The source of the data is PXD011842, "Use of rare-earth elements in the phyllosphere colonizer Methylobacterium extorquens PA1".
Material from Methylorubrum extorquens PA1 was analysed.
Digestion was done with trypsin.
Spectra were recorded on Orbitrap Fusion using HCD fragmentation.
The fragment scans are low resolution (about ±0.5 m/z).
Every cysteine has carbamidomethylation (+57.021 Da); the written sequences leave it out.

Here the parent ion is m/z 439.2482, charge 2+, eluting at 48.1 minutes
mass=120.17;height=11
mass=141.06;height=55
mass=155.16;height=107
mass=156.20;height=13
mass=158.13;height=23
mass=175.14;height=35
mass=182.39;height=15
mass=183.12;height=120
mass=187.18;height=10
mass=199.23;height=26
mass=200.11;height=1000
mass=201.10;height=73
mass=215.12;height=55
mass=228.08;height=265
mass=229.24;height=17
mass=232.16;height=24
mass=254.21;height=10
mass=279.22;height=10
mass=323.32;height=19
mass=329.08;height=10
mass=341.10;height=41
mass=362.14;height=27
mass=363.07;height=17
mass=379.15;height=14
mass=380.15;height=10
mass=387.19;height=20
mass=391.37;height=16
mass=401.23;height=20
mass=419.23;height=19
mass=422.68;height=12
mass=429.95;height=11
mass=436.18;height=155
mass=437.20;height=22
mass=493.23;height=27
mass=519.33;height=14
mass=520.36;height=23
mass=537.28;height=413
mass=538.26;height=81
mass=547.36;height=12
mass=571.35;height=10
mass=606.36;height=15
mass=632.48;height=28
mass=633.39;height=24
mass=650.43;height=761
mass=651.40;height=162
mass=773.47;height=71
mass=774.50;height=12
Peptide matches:
1. NIITGFGR 99%
Modified residues: none
Formula: C39H64N12O11
Theoretical neutral mass: 876.4818 Da
Backbone bonds with an ion: 5 of 7
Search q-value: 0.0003
Interpreted peaks:
| m/z | ion |
|---|---|
| 158.13 | y1-NH3 |
| 175.14 | y1 |
| 200.11 | a2 |
| 215.12 | y2-NH3 |
| 228.08 | b2 |
| 232.16 | y2 |
| 341.10 | b3 |
| 362.14 | y3-NH3 |
| 436.18 | y4 |
| 437.20 | y4 M+1 |
| 520.36 | y5-NH3 |
| 537.28 | y5 |
| 538.26 | y5 M+1 |
| 632.48 | y6-H2O |
| 650.43 | y6 |
| 651.40 | y6 M+1 |